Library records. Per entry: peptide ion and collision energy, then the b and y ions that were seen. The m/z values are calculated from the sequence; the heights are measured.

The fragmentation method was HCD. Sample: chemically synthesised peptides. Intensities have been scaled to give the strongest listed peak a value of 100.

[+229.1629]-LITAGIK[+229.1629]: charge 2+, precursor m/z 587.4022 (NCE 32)
1) MZ 343.254 INT 100 b1
2) MZ 376.276 INT 50 y1
3) MZ 456.338 INT 68 b2
4) MZ 489.360 INT 11 y2
5) MZ 546.381 INT 50 y3
6) MZ 557.386 INT 32 b3
7) MZ 617.418 INT 37 y4
8) MZ 628.423 INT 28 b4
9) MZ 685.445 INT 27 b5
10) MZ 718.466 INT 88 y5
11) MZ 798.529 INT 24 b6
12) MZ 831.550 INT 89 y6

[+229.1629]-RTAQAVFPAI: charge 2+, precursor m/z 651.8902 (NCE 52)
1) MZ 132.102 INT 22 y1
2) MZ 203.139 INT 38 y2
3) MZ 300.192 INT 35 y3
4) MZ 379.230 INT 54 b5++
5) MZ 386.271 INT 37 b1
6) MZ 428.764 INT 13 b6++
7) MZ 487.319 INT 9 b2
8) MZ 502.298 INT 3 b7++
9) MZ 558.356 INT 57 b3
10) MZ 686.415 INT 100 b4
11) MZ 757.452 INT 56 b5
12) MZ 856.520 INT 10 b6
13) MZ 1003.589 INT 1 b7

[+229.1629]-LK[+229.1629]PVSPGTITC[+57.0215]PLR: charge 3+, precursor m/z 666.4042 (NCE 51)
1) MZ 175.119 INT 100 y1
2) MZ 288.203 INT 6 y2
3) MZ 343.254 INT 81 b1
4) MZ 350.760 INT 43 b2++
5) MZ 385.256 INT 33 y3
6) MZ 399.286 INT 6 b3++
7) MZ 448.820 INT 22 b4++
8) MZ 492.336 INT 37 b5++
9) MZ 540.863 INT 1 b6++
10) MZ 545.286 INT 14 y4
11) MZ 569.373 INT 27 b7++
12) MZ 619.897 INT 9 b8++
13) MZ 646.334 INT 20 y5
14) MZ 700.512 INT 25 b2
15) MZ 759.418 INT 8 y6
16) MZ 797.565 INT 3 b3
17) MZ 860.466 INT 4 y7
18) MZ 896.633 INT 3 b4
19) MZ 917.487 INT 9 y8
20) MZ 983.665 INT 5 b5
21) MZ 1014.540 INT 11 y9
22) MZ 1101.572 INT 4 y10
23) MZ 1200.641 INT 2 y11
24) MZ 1297.693 INT 6 y12

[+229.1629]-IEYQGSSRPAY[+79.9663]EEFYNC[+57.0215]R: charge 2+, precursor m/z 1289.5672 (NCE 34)
1) MZ 175.119 INT 53 y1
2) MZ 335.150 INT 40 y2
3) MZ 343.254 INT 54 b1
4) MZ 449.193 INT 40 y3
5) MZ 472.297 INT 100 b2
6) MZ 612.256 INT 37 y4
7) MZ 635.360 INT 41 b3
8) MZ 759.324 INT 76 y5
9) MZ 763.419 INT 54 b4
10) MZ 820.440 INT 23 b5
11) MZ 836.335 INT 4 y12++
12) MZ 845.887 INT 4 b12++
13) MZ 888.367 INT 37 y6
14) MZ 907.472 INT 25 b6
15) MZ 908.361 INT 6 y14++
16) MZ 910.409 INT 9 b13++
17) MZ 983.943 INT 5 b14++
18) MZ 994.504 INT 9 b7
19) MZ 1017.409 INT 8 y7
20) MZ 1053.922 INT 34 y16++
21) MZ 1065.475 INT 4 b15++
22) MZ 1118.444 INT 11 y17++
23) MZ 1150.605 INT 42 b8
24) MZ 1202.511 INT 15 b17++
25) MZ 1260.439 INT 5 y8
26) MZ 1428.529 INT 28 y10

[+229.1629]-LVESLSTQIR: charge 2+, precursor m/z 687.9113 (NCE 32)
1) MZ 175.119 INT 39 y1
2) MZ 288.203 INT 3 y2
3) MZ 343.254 INT 52 b1
4) MZ 359.216 INT 100 y6++
5) MZ 416.262 INT 2 y3
6) MZ 442.323 INT 19 b2
7) MZ 571.365 INT 20 b3
8) MZ 604.341 INT 7 y5
9) MZ 658.397 INT 17 b4
10) MZ 717.425 INT 6 y6
11) MZ 771.481 INT 18 b5
12) MZ 804.457 INT 24 y7
13) MZ 858.513 INT 19 b6
14) MZ 933.500 INT 22 y8
15) MZ 959.561 INT 11 b7
16) MZ 1032.568 INT 53 y9
17) MZ 1087.620 INT 23 b8
18) MZ 1200.704 INT 18 b9

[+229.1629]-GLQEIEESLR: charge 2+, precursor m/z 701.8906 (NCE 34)
1) MZ 175.119 INT 100 y1
2) MZ 287.192 INT 30 b1
3) MZ 288.203 INT 12 y2
4) MZ 375.235 INT 75 y3
5) MZ 400.276 INT 35 b2
6) MZ 504.278 INT 56 y4
7) MZ 528.334 INT 31 b3
8) MZ 633.320 INT 13 y5
9) MZ 657.377 INT 82 b4
10) MZ 746.404 INT 34 y6
11) MZ 770.461 INT 45 b5
12) MZ 875.447 INT 13 y7
13) MZ 899.504 INT 53 b6
14) MZ 1003.505 INT 18 y8
15) MZ 1028.546 INT 40 b7
16) MZ 1115.578 INT 30 b8
17) MZ 1116.589 INT 22 y9
18) MZ 1228.662 INT 14 b9

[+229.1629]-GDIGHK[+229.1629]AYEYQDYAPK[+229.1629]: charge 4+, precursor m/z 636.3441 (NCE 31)
1) MZ 237.168 INT 30 y2++
2) MZ 272.686 INT 3 y3++
3) MZ 355.195 INT 3 b5++
4) MZ 356.219 INT 4 b6+++
5) MZ 376.276 INT 15 y1
6) MZ 379.898 INT 7 b7+++
7) MZ 402.219 INT 5 b2
8) MZ 434.252 INT 5 b8+++
9) MZ 473.328 INT 100 y2
10) MZ 477.266 INT 26 b9+++
11) MZ 515.303 INT 1 b3
12) MZ 531.621 INT 13 b10+++
13) MZ 533.824 INT 9 b6++
14) MZ 544.366 INT 19 y3
15) MZ 569.343 INT 7 b7++
16) MZ 572.324 INT 3 b4
17) MZ 574.307 INT 17 b11+++
18) MZ 612.649 INT 94 b12+++
19) MZ 650.874 INT 9 b8++
20) MZ 657.684 INT 16 y12+++
21) MZ 667.004 INT 12 b13+++
22) MZ 690.683 INT 6 b14+++
23) MZ 707.429 INT 8 y4
24) MZ 709.383 INT 1 b5
25) MZ 715.396 INT 21 b9++
26) MZ 796.927 INT 14 b10++
27) MZ 822.456 INT 9 y5
28) MZ 860.957 INT 6 b11++
29) MZ 918.470 INT 39 b12++
30) MZ 950.514 INT 2 y6
31) MZ 986.022 INT 1 y12++
32) MZ 1000.002 INT 10 b13++
33) MZ 1035.520 INT 9 b14++
34) MZ 1113.578 INT 1 y7